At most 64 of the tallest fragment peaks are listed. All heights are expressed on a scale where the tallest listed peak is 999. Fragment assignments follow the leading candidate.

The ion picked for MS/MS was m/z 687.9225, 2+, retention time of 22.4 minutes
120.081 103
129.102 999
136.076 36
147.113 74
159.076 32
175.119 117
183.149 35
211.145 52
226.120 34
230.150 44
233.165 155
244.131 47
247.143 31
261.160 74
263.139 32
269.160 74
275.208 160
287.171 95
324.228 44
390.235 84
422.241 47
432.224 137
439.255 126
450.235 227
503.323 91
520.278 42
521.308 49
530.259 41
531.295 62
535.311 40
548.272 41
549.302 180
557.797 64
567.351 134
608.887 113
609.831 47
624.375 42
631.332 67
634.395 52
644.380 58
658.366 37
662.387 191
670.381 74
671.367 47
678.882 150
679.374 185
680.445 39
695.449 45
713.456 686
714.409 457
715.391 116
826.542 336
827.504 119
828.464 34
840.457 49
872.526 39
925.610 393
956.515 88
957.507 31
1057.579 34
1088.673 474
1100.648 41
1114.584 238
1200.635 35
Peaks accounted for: 147.113 (y1 +K); 275.208 (y2 +K); 390.235 (y3 +D); 503.323 (y4 +I); 713.456 (y6 +PI); 826.542 (y7 +I); 925.610 (y8 +V); 1088.673 (y9 +Y); 608.887 (y10(2+) +K); 159.076 (b2 +GT); 287.171 (b3 +K); 450.235 (b4 +Y); 549.302 (b5 +V); 662.387 (b6 +I); 872.526 (b8 +PI); 129.102 (y1-18); 695.449 (y6-18); 269.160 (b3-18); 432.224 (b4-18); 531.295 (b5-18); 644.380 (b6-18); 422.241 (a4); 521.308 (a5); 634.395 (a6); 183.149 (int. IP-28); 211.145 (int. IP); 230.150 (int. TK); 244.131 (int. DK); 263.139 (int. YV); 324.228 (int. IPI); 439.255 (int. PIID); 567.351 (int. PIIDK); 136.076 (imm Y)
Best candidate: GTKYVIPIIDKK - 0.99
Modifications: none
Molecular formula: C65H111N15O17
Theoretical neutral mass: 1373.8282 Da
Error: +1.6 ppm
Backbone bonds with an ion: 9 of 11
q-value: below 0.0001
From protein: Uncharacterized protein (Amuc_1099, B2UR40)
Protein's organism: Akkermansia muciniphila

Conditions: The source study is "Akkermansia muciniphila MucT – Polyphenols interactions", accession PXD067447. The origin of the sample is Akkermansia muciniphila ATCC BAA-835. Sample conditions: strain: MucT (ATCC BAA-835); material: cells; medium: basal medium; treatment: vehicle control; time: 12 h. Proteins were subjected to digestion with trypsin. Instrument: Orbitrap Exploris 480; fragmentation: HCD.